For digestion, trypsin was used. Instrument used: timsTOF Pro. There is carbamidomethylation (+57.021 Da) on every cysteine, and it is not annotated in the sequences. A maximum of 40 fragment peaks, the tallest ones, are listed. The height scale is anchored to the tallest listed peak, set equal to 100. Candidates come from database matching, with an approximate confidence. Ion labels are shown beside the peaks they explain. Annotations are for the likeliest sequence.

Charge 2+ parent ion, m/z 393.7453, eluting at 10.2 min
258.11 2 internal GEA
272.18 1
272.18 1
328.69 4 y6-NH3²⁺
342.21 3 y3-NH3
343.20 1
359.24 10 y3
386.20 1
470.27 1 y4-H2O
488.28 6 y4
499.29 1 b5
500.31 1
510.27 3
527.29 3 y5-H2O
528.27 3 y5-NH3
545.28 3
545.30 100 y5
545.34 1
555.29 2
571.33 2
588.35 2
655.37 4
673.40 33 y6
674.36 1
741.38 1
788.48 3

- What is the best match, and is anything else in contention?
  1. IKGEALR (firm, 99%)

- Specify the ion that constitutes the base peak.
  m/z 545.30 is y5: the last 5 residues (GEALR), charge 1+.

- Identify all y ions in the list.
  y3, y4, y5 and y6.

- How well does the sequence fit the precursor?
  Using the theoretical m/z of 393.7452, one obtains an error of +0.1 ppm.